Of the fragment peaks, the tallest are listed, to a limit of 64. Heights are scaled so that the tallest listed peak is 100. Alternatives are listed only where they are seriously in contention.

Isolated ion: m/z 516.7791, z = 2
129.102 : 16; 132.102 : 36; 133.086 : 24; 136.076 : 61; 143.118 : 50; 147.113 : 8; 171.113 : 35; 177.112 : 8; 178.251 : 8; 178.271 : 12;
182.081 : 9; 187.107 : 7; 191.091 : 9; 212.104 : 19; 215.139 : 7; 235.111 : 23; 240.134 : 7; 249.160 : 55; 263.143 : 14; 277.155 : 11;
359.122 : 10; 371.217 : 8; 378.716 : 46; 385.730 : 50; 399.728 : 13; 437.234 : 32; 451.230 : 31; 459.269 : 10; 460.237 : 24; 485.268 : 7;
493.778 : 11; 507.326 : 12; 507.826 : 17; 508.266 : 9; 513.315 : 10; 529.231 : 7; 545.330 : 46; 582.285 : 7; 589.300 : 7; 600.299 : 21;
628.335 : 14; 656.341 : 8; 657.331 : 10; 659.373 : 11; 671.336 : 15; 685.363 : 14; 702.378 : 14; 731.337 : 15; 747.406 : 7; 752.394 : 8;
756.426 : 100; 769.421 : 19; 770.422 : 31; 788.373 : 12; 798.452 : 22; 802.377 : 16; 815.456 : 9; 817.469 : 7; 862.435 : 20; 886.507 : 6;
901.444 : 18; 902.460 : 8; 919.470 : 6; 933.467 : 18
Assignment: DRLKDGLCL (0.99)
Calculated monoisotopic mass: 1031.5434 Da | Share of listed intensity explained: 17% | Backbone bonds with an ion: 6 of 8 | Protein: Ankyrin repeat and LEM domain-containing protein 2 (ANKLE2, Q86XL3) | Organism: Homo sapiens | Observed mass: 1031.544 Da | Order not shown by the fragments: R2-K4
Identified fragments:
ion	m/z
y1	132.102
y2	235.111
b7²⁺	399.728
b8²⁺	451.230
y8²⁺	459.269
prec-NH3²⁺	508.266
b4	513.315
b5	628.335
b6	685.363
b7	798.452
b8	901.444

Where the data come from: This one is from Homo sapiens. Sample details: clinical group: acute myeloid leukemia; extract: HLA-bound peptides (immunoprecipitation). Prep note: protease digestion skipped. Fragmented using HCD.